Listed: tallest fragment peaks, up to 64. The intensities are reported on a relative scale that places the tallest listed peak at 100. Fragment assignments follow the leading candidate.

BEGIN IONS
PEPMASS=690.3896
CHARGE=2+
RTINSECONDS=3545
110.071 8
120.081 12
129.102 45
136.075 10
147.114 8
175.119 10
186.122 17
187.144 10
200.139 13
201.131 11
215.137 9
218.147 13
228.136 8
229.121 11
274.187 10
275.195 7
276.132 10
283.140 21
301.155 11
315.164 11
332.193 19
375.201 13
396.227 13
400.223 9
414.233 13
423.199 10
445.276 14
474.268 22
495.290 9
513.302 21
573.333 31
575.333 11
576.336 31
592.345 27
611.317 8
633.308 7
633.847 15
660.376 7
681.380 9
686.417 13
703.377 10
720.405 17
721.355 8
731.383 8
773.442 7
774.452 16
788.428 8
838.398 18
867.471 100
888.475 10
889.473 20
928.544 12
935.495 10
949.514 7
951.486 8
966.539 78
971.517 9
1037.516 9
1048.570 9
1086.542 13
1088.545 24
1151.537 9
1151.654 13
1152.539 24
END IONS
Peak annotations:
ion	m/z
y1	147.114
y2	218.147
y3	332.193
y4	445.276
y5	592.345
y6	720.405
y7	867.471
y8	966.539
y10	1151.654
y10^2+	576.336
y11^2+	633.847
b2	229.121
b4	414.233
b5	513.302
b6	660.376
b7	788.428
b8	935.495
b9	1048.570
y1-18	129.102
y2-18	200.139
y3-17	315.164
y6-17	703.377
y8-17	949.514
b4-18	396.227
b5-18	495.290
p-18^2+	681.380
int. GK	186.122
int. LN	228.136
int. FQ	276.132
int. VFQ	375.201
int. FQF	423.199
immonium F	120.081
Leading candidate: IDGKVFQFLNAK
Estimated confidence: high
Lower-ranked matches: nothing close
Elemental formula: C65H102N16O17
Monoisotopic mass: 1378.7609 Da
Precursor neutral mass: 1378.765 Da
Order taken from the database: G3-K4

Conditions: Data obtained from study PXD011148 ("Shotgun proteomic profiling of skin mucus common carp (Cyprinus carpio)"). Organism: Cyprinus carpio. Sample conditions: material: skin mucus; treatment: Ichthyophthirius multifiliis exposure by cohabitation; time: 9 days post-exposure; group: exposed 9 days. Proteolytic enzyme: trypsin. Acquired on TripleTOF 5600.